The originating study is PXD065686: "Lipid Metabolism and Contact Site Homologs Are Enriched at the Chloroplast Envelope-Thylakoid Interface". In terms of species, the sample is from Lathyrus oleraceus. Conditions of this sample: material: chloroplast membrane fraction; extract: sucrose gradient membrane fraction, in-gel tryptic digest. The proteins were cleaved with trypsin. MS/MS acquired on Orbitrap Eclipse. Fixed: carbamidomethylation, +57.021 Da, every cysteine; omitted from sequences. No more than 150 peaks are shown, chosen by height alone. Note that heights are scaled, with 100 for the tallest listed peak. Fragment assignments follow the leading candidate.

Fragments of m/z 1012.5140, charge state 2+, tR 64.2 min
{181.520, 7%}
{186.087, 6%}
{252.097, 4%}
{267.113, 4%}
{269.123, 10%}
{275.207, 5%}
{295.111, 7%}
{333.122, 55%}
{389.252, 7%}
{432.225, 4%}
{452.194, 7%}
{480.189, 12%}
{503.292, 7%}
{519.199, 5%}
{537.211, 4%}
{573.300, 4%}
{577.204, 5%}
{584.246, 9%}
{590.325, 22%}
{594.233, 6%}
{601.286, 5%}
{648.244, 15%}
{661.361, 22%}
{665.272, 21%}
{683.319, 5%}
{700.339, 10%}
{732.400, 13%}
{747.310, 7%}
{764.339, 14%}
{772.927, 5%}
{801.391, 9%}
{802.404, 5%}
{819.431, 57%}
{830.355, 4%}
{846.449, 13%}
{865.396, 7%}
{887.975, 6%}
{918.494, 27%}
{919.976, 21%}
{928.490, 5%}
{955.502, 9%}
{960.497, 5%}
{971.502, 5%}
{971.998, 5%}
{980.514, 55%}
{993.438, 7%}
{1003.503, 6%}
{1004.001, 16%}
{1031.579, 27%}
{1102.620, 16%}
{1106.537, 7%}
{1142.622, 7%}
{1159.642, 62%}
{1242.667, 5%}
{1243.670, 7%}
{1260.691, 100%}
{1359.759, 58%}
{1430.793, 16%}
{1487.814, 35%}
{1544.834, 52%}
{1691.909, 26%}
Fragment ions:
- b2, 186.087
- int(M(ox)F-CO), 267.113
- b3-CH4SO, 269.123
- y2, 275.207
- int(M(ox)F), 295.111
- b3, 333.122
- y3, 389.252
- a4, 452.194
- b4, 480.189
- y4, 503.292
- b5-H2O, 519.199
- b5, 537.211
- y5-NH3, 573.300
- b6-NH3, 577.204
- y5, 590.325
- b6, 594.233
- b7-NH3, 648.244
- y6, 661.361
- b7, 665.272
- b8-CH4SO, 700.339
- y7, 732.400
- b8-NH3, 747.310
- b8, 764.339
- y17++, 772.927
- b9-CH4SO, 801.391
- y8-NH3, 802.404
- y8, 819.431
- y18++, 846.449
- b9, 865.396
- y19-CH4SO++, 887.975
- y9, 918.494
- y19++, 919.976
- y20++, 955.502
- prec-CH4SO++, 980.514
- b11, 993.438
- prec-H2O++, 1003.503
- prec-NH3++, 1004.001
- y10, 1031.579
- y11, 1102.620
- b12, 1106.537
- y12-NH3, 1142.622
- y12, 1159.642
- y13-H2O, 1242.667
- y13-NH3, 1243.670
- y13, 1260.691
- y14, 1359.759
- y15, 1430.793
- y16, 1487.814
- y17, 1544.834
- y18, 1691.909
Top hit: NAM(ox)FGGAVTGALVSAASNNKK
How sure: high, 99%
Also possible: none close
Mods: oxidation on M3
Molecular formula: C85H142N26O29S
Calculated monoisotopic mass: 2023.0157 Da
Error: -1.1 ppm
Explained intensity: 94%
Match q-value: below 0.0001
Source protein: Outer envelope pore protein 16, chloroplastic (OEP16, Q41050)
Protein's organism: Pisum sativum
Neutral mass: 2023.013 Da